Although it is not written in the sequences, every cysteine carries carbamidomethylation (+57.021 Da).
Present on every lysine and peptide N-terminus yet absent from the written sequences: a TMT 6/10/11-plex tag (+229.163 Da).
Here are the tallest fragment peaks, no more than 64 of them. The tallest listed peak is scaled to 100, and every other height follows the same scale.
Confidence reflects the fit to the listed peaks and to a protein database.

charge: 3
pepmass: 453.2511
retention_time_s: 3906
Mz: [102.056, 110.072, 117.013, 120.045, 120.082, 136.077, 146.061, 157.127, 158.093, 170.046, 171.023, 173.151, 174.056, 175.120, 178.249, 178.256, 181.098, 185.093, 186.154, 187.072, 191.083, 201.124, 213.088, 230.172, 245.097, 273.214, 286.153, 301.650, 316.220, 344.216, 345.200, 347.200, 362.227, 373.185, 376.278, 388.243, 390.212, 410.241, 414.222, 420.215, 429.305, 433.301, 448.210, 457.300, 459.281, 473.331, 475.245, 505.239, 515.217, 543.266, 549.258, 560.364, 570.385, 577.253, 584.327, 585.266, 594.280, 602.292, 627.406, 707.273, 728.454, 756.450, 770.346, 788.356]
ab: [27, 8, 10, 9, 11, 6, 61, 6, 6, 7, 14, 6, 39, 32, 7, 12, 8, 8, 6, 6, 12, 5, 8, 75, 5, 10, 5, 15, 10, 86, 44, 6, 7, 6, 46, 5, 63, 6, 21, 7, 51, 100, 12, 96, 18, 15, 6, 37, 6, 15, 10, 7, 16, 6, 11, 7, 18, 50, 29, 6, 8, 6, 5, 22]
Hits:
1. NIIGEPDSQR, probability 0.99
Molecular formula: C54[13C]4H97N16[15N]O20; Calculated mass: 1356.7200 Da; Explained intensity: 52%; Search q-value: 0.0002; Taxon: Desulfitobacterium hafniense; Observed mass: 1356.731 Da; Order not shown by the fragments: S8-Q9
Annotation: 102.056 -> E immonium; 158.093 -> y1-NH3; 175.120 -> y1; 185.093 -> internal PD-CO; 187.072 -> internal GE; 213.088 -> internal PD; 230.172 -> tag ion; 286.153 -> y2-NH3; 301.650 -> y5 2+; 316.220 -> a1; 344.216 -> b1; 373.185 -> y3-NH3; 390.212 -> y3; 429.305 -> a2; 457.300 -> b2; 505.239 -> y4; 570.385 -> b3; 585.266 -> y5-NH3; 602.292 -> y5; 627.406 -> b4; 728.454 -> a5; 756.450 -> b5; 770.346 -> y7-H2O; 788.356 -> y7

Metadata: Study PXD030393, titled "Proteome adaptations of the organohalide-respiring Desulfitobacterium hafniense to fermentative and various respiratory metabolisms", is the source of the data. The sample was sourced from Desulfitobacterium hafniense DCB-2. The sample was digested using trypsin. Spectra were acquired by HCD fragmentation; the instrument was Orbitrap Fusion Lumos.